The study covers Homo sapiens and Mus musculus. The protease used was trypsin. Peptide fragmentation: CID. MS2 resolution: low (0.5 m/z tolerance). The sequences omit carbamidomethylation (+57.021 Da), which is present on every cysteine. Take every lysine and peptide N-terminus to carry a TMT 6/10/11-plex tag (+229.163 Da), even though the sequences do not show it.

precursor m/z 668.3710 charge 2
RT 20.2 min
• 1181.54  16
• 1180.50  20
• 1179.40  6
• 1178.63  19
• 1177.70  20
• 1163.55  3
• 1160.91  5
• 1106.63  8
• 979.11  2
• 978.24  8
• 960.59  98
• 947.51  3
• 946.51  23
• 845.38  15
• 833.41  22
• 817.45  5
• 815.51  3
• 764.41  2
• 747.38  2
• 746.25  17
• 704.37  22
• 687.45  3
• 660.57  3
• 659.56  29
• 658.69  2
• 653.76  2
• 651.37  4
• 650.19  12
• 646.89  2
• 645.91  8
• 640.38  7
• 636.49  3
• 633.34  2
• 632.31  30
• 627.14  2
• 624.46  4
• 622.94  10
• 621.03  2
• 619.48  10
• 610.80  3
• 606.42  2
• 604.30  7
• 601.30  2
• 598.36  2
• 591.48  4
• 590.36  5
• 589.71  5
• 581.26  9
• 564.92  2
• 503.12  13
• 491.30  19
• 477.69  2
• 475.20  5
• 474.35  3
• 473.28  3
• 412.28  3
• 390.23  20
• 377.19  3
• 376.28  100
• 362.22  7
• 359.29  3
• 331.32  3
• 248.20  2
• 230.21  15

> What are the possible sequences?
CLENVDK
How sure: 0.99

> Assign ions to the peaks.
359.29: y1-17
362.22: a1
376.28: y1
377.19: y1 iso1
390.23: b1
473.28: y2-18
475.20: a2
491.30: y2
503.12: b2
590.36: y3
604.30: a3
632.31: b3
633.34: b3 iso1
659.56: parent-18^2
687.45: y4-17
704.37: y4
746.25: b4
747.38: b4 iso1
815.51: y5-18
817.45: a5
833.41: y5
845.38: b5
946.51: y6
947.51: y6 iso1
960.59: b6